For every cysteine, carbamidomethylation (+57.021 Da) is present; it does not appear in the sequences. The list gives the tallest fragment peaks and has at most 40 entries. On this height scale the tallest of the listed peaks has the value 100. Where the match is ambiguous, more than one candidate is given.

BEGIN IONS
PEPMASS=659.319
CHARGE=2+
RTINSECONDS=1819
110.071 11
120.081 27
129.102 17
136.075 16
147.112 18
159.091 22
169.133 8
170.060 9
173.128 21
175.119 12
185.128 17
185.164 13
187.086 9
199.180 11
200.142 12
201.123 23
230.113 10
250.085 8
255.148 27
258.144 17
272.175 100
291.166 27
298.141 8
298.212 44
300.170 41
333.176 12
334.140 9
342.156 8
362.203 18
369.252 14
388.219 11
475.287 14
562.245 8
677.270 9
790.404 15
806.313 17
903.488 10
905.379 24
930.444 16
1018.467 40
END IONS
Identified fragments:
147.112	y1 +K
333.176	y3 +GE
562.245	y5 +ND
677.270	y6 +D
806.313	y7 +E
905.379	y8 +V
1018.467	y9 +I
300.170	b2 +WI
129.102	y1-H2O
258.144	y2-H2O
272.175	a2
159.091	immonium W
Peptide: WIIVEDNDGEK - confident, 99%
Modified residues: none
Elemental formula: C58H88N14O21
Calculated mass: 1316.6248 Da
Matched intensity: 43%
Neutral mass: 1316.623 Da
Specificity: one end was not made by the enzyme
Order not fixed by the main ion series: W1-I2, N7-D8, G9-E10

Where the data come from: Species: Arabidopsis thaliana. The study looks for proteins that interact with QQS in Arabidopsis anthers at flower stages 12-15. Anthers from plants overexpressing tagged QQS (35S:QQS-Flag or 35S:QQS-GFP) and from wild type were immunoprecipitated with anti-FLAG or anti-GFP and analysed by MS. Wild type serves as the background control for each tag. Sample conditions: material: anthers; time: flower stage 12-15; genotype: QQS overexpression (35S:QQS-Flag); extract: anti-FLAG immunoprecipitation. The peptides result from digestion with trypsin. Spectra were acquired by HCD fragmentation; the instrument was LTQ.